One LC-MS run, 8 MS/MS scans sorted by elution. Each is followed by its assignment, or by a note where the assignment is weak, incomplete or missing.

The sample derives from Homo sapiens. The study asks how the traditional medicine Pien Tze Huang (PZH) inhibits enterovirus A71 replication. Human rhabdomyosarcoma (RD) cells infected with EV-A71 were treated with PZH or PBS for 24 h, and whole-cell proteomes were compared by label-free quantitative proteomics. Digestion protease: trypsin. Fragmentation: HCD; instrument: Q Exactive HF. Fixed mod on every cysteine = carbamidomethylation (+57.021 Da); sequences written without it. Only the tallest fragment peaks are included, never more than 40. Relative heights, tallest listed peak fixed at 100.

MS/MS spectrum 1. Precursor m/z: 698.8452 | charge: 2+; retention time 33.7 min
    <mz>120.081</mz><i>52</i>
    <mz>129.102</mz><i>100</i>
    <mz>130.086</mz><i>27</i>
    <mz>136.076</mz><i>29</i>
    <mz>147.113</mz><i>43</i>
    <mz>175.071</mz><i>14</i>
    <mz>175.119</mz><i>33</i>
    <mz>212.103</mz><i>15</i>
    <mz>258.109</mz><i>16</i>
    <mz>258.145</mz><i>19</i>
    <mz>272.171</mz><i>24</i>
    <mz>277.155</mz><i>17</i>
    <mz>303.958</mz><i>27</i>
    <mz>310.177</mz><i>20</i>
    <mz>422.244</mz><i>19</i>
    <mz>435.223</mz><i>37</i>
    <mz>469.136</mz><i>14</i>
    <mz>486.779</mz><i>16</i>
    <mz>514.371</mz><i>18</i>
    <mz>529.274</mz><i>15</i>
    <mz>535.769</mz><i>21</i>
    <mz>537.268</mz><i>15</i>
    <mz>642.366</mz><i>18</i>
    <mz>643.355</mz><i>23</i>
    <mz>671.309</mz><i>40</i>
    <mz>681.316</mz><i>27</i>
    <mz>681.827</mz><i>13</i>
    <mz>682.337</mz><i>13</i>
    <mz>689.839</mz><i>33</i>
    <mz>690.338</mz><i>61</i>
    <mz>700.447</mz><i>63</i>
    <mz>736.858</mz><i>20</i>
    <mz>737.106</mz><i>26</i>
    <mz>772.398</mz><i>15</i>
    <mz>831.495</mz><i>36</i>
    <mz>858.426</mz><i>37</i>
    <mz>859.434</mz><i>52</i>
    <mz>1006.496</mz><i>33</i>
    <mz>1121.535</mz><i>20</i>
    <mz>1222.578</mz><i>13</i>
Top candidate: QTMKEELDFQK - moderate, 75%; else other - very weak, 25%
Assignments: F immonium at 120.081 | y1-H2O at 129.102 | y1-NH3 at 130.086 | y1 at 147.113 | b2-H2O at 212.103 | y2-NH3 at 258.145 | y3 at 422.244 | y4 at 537.268 | p-H2O²⁺ at 689.839 | p-NH3²⁺ at 690.338

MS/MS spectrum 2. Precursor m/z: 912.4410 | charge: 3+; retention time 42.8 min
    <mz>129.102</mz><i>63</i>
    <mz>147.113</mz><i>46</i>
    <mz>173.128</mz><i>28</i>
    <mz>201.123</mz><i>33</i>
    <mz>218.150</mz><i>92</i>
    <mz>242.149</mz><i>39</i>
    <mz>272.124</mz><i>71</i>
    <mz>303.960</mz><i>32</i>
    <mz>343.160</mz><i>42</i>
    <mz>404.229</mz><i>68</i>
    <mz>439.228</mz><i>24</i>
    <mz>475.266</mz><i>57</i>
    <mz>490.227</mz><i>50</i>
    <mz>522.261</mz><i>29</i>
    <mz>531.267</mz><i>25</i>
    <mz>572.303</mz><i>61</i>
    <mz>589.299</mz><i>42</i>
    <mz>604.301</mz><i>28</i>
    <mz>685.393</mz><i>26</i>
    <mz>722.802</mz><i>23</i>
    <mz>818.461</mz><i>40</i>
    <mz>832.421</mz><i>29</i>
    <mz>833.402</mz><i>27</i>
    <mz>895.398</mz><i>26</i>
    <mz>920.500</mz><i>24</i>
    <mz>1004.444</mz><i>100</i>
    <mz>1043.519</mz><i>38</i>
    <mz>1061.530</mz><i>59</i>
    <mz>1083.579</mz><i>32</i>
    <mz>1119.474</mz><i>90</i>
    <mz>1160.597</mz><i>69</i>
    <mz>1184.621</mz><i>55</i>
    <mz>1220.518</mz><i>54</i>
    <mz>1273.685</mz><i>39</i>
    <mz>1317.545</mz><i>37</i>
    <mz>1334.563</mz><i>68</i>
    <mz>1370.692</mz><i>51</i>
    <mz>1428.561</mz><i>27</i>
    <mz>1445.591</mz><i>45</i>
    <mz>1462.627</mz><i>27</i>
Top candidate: GDVAFVKDQTVIQNTDGNNN(deam)EAWAK - weak, 45%; else GDVAFVKDQTVIQNTDGN(deam)NNEAWAK - very weak, 25%; else GDVAFVKDQTVIQNTDGNN(deam)NEAWAK - very weak, 25%
These differ only in where the modification sits.
Assignments, assuming the first: y1-H2O at 129.102 | y1 at 147.113 | y2-NH3 at 201.123 | y2 at 218.150 | IQ internal at 242.149 | b3 at 272.124 | b4 at 343.160 | y3 at 404.229 | y4 at 475.266 | b5 at 490.227 | b10-H2O²⁺ at 522.261 | b10²⁺ at 531.267 | b6 at 589.299 | y13-H2O²⁺ at 722.802 | b8 at 832.421 | y9 at 1004.444 | b10-H2O at 1043.519 | b10 at 1061.530 | y10 at 1119.474 | b11 at 1160.597 | y11 at 1220.518 | b12 at 1273.685 | y12-NH3 at 1317.545 | y12 at 1334.563 | y13-NH3 at 1445.591 | y13 at 1462.627

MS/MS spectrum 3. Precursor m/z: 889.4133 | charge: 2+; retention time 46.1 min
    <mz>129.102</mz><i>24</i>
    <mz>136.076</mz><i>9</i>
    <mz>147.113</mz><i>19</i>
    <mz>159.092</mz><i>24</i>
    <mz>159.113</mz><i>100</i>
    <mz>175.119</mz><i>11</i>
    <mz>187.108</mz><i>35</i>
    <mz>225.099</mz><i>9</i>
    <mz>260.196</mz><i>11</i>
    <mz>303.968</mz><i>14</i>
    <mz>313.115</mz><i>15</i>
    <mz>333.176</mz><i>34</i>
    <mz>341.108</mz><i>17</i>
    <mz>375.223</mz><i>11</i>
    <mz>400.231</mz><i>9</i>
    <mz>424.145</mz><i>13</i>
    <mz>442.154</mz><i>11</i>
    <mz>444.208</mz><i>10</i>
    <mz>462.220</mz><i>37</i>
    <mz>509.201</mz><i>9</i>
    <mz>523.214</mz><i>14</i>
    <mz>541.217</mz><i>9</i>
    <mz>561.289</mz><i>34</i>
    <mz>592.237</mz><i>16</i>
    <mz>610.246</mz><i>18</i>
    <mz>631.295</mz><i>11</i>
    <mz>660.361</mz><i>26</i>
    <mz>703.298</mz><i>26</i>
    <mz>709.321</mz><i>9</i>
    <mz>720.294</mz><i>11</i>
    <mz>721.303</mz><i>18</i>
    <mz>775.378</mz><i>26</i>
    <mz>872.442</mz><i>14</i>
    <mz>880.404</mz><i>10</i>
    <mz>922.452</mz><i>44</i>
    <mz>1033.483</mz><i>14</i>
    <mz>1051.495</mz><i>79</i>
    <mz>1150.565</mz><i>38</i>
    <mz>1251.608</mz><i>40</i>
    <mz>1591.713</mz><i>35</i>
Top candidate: SVGDGE(-h2o)TVEFDVVEGEK - weak, 45%; else SVGD(-h2o)GETVEFDVVEGEK - weak, 40%; else other - very weak, 15%
These differ only in where the modification sits.
Assignments, assuming the first: y1-H2O at 129.102 | y1 at 147.113 | a2 at 159.113 | b2 at 187.108 | y3 at 333.176 | GDGE(-h2o) internal at 341.108 | y4-H2O at 444.208 | y4 at 462.220 | b6-H2O at 509.201 | y5 at 561.289 | b7-H2O at 610.246 | y6 at 660.361 | b8-H2O at 709.321 | y7 at 775.378 | p-H2O²⁺ at 880.404 | y8 at 922.452 | y9-H2O at 1033.483 | y9 at 1051.495 | y10 at 1150.565 | y11 at 1251.608 | y15 at 1591.713

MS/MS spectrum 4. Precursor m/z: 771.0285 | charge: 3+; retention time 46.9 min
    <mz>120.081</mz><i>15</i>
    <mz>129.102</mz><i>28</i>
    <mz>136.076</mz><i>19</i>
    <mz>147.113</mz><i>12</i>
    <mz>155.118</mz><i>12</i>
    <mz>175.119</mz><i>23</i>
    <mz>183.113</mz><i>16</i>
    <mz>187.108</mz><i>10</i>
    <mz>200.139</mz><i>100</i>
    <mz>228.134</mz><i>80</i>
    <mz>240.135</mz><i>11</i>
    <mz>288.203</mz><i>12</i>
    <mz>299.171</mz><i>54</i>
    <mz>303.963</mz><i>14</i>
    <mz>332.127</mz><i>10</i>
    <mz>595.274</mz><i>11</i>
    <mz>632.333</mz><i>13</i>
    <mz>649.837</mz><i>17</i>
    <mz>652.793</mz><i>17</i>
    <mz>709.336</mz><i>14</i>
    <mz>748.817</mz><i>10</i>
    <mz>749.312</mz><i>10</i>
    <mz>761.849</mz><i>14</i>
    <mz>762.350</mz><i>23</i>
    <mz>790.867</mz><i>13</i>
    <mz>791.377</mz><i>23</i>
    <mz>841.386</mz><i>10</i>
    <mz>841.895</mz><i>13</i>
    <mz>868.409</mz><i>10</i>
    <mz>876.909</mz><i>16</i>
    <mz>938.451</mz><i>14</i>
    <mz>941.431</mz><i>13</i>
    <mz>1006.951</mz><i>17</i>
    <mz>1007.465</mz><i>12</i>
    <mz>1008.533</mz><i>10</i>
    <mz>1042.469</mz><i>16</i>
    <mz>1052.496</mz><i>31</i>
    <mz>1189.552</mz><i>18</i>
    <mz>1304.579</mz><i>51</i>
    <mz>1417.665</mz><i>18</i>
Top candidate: NLAMEATYIN(deam)HNFSQQCLR - very strong, 99%
Elemental formula: C98H151N29O32S2 | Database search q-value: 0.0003 | Residues the ladder does not order: N1-L2, S14-C17
Assignments: F immonium at 120.081 | Y immonium at 136.076 | y1 at 175.119 | a2 at 200.139 | b2 at 228.134 | y2 at 288.203 | b3 at 299.171 | AME internal at 332.127 | y9²⁺ at 595.274 | y10²⁺ at 652.793 | y11²⁺ at 709.336 | y12²⁺ at 790.867 | y6 at 791.377 | y13²⁺ at 841.386 | y13²⁺ isotope at 841.895 | y14²⁺ at 876.909 | y7 at 938.451 | y15²⁺ at 941.431 | y16²⁺ at 1006.951 | y17²⁺ at 1042.469 | y8 at 1052.496 | y9 at 1189.552 | y10 at 1304.579 | y11 at 1417.665

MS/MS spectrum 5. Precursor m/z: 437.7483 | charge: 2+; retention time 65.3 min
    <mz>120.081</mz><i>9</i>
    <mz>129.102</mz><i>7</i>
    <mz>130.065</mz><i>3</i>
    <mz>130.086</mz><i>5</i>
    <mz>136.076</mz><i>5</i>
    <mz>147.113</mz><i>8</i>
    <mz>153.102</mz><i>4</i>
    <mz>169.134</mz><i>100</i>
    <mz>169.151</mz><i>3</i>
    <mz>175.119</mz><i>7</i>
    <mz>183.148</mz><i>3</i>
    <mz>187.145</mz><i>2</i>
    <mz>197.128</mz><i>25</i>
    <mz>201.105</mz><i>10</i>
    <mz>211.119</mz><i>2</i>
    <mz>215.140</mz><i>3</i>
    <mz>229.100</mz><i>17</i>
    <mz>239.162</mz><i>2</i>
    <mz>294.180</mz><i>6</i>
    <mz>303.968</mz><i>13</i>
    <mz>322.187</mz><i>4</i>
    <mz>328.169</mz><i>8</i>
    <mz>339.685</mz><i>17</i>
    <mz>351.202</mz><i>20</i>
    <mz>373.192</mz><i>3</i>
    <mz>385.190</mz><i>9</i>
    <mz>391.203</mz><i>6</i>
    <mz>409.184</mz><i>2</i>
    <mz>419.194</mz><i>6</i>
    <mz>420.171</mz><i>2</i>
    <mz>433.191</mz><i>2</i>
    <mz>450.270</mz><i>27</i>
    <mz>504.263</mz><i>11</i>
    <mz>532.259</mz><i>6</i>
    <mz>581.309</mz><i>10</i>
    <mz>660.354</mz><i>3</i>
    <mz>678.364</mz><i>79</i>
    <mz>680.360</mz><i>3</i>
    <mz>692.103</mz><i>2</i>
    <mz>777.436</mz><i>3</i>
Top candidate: PVPMVGFK - very strong, 99%
Elemental formula: C42H67N9O9S | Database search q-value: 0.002 | Residues the ladder does not order: none
Assignments: F immonium at 120.081 | y1-H2O at 129.102 | y1-NH3 at 130.086 | y1 at 147.113 | a2 at 169.134 | b2 at 197.128 | PM-CO internal at 201.105 | PM internal at 229.100 | b3 at 294.180 | VPM internal at 328.169 | y6²⁺ at 339.685 | y3 at 351.202 | PMVG internal at 385.190 | y4 at 450.270 | PMVGF internal at 532.259 | b6 at 581.309 | y6 at 678.364 | y7 at 777.436

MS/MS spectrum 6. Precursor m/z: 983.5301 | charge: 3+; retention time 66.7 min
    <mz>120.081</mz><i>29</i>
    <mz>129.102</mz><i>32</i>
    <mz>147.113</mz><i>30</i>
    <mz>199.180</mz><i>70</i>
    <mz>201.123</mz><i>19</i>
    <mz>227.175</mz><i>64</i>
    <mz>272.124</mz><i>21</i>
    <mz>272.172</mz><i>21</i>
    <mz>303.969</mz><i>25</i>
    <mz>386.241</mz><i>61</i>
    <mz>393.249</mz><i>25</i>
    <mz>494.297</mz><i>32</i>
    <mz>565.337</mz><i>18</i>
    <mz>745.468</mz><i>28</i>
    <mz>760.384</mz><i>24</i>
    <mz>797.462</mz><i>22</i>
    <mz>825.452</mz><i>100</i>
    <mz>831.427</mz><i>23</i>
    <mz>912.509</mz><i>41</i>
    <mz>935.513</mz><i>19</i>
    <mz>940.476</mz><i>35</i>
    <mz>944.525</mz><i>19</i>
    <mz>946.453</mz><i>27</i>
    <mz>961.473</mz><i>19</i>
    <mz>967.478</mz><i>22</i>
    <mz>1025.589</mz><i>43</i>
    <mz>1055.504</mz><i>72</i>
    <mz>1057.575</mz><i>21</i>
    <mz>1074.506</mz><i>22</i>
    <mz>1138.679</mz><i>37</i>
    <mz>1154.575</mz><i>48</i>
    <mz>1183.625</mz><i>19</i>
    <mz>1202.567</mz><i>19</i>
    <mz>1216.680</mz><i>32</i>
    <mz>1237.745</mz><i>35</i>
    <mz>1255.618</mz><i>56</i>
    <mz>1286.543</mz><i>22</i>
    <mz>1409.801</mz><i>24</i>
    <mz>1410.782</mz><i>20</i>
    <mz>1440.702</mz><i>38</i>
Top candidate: IILEEGKEILVGDVGQTVDDPYATFVK - very strong, 99%
Elemental formula: C134H214N30O44 | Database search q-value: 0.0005 | Residues the ladder does not order: L3-E8, G12-D13, G15-Q16, P21-Y22, F25-V26
Assignments: F immonium at 120.081 | y1-H2O at 129.102 | y1 at 147.113 | a2 at 199.180 | TV internal at 201.123 | b2 at 227.175 | VGD internal at 272.124 | y3 at 393.249 | y4 at 494.297 | y5 at 565.337 | y7 at 825.452 | b8 at 912.509 | y8 at 940.476 | b9 at 1025.589 | y9 at 1055.504 | b10 at 1138.679 | y10 at 1154.575 | b22-H2O²⁺ at 1183.625 | b11 at 1237.745 | y11 at 1255.618 | b13 at 1409.801 | y13 at 1440.702

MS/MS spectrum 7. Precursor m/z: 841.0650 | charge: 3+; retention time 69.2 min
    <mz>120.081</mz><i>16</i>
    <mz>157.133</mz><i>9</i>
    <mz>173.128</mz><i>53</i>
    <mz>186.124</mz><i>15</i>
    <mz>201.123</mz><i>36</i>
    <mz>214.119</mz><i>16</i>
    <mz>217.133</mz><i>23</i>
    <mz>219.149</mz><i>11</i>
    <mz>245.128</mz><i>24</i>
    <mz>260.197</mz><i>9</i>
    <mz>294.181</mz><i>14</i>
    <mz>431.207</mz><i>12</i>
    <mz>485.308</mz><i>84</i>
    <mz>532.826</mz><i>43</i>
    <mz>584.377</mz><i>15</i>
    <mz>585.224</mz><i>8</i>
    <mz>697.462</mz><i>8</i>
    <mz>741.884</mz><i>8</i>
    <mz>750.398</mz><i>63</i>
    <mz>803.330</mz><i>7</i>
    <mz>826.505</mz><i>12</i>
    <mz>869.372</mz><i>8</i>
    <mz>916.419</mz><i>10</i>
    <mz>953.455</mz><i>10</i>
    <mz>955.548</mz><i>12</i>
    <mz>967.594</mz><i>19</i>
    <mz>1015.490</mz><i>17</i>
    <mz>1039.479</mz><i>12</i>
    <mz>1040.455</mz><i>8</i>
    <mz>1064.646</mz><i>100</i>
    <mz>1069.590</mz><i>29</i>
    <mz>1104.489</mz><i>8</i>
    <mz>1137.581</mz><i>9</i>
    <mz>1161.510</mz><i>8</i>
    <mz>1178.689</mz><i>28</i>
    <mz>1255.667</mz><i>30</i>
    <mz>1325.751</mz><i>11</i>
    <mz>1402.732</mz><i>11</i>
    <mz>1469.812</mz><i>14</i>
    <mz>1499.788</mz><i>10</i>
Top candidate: TVLSANADHMAQIEGLMDDVDFK as its M+1 isotope - very weak, 35%; else TVLSAN(deam)ADHMAQIEGLMDDVDFK - very weak, 20%; else other - weak, 45%
The 1 Da shift has two readings: isotope or deamidation.
Assignments, assuming the first: F immonium at 120.081 | a2 at 173.128 | b2 at 201.123 | y2 at 294.181 | y7 at 869.372 | y9 at 1039.479

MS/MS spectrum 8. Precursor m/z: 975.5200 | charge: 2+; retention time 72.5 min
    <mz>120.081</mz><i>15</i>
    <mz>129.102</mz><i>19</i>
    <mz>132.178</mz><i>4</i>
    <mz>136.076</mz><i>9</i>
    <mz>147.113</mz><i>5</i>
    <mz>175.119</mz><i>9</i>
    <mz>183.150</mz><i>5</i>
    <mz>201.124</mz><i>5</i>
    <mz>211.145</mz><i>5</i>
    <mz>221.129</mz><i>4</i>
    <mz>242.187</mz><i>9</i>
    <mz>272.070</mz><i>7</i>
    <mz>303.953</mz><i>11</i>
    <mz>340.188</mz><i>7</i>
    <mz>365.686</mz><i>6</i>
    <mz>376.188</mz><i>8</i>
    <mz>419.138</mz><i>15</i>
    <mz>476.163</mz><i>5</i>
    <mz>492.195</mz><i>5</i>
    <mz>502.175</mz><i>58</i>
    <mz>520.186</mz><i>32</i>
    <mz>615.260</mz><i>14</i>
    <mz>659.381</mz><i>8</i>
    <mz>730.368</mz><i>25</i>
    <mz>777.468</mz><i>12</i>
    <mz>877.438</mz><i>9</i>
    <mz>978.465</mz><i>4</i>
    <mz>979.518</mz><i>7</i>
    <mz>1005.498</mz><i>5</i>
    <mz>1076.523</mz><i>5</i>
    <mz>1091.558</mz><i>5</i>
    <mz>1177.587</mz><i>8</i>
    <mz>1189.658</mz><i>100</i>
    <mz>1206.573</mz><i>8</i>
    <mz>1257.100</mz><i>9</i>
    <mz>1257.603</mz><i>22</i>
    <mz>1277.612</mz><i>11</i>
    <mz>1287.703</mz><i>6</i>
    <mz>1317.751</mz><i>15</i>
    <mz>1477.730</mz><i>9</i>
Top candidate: CQ(-nh3)FTLKPISDSVGVFLR - moderate, 75%; else other - very weak, 25%
Assignments: F immonium at 120.081 | y1 at 175.119 | PI-CO internal at 183.150 | IS internal at 201.124 | PI internal at 211.145 | LK internal at 242.187 | b2 at 272.070 | b3 at 419.138 | a4 at 492.195 | b4-H2O at 502.175 | b4 at 520.186 | b5-H2O at 615.260 | y12²⁺ at 659.381 | y7 at 777.468 | y9 at 979.518 | y11 at 1189.658 | y12 at 1317.751